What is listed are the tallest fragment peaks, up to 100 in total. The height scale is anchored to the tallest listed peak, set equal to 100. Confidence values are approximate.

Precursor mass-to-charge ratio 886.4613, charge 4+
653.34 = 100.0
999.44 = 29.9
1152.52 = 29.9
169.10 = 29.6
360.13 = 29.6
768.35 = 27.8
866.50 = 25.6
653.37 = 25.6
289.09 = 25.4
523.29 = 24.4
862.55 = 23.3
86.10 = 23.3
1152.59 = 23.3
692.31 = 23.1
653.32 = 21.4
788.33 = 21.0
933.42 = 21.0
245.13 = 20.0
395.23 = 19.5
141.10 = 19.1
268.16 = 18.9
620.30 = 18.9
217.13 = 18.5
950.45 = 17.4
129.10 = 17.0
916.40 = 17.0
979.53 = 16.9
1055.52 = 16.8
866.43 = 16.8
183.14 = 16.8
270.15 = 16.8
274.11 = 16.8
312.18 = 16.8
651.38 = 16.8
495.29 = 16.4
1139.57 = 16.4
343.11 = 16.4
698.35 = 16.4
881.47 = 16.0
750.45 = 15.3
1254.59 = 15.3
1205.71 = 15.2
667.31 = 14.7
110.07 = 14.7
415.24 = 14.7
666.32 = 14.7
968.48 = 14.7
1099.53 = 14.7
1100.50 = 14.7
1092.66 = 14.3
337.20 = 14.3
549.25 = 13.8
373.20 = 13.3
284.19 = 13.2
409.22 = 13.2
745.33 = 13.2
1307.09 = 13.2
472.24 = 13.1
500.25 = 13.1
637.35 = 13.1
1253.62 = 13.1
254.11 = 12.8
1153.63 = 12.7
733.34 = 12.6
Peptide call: ESQLAHIKDEPPPLSPAPLTPATPSSLDPFFSR 90%
Modifications: none
Calculated mass: 3541.8093 Da
Error: +1.9 ppm
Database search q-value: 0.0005
Species: Homo sapiens
Ion assignments: y3 at 409.22; y5 at 653.34; y6 at 768.35; y8 at 968.48; y9 at 1055.52; y10 at 1152.59; y11 at 1253.62; b6 at 666.32; y2-NH3 at 245.13; y22-NH3(2+) at 1139.57; int(TPA) at 270.15; int(PPLS) at 395.23; L/I immonium at 86.10; H immonium at 110.07

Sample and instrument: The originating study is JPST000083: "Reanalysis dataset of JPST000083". Source organism: Homo sapiens. Experimental condition: strain: 414C2 induced pluripotent stem cell line; material: cells. The proteins were cleaved with trypsin. Analysis was carried out on TripleTOF 5600.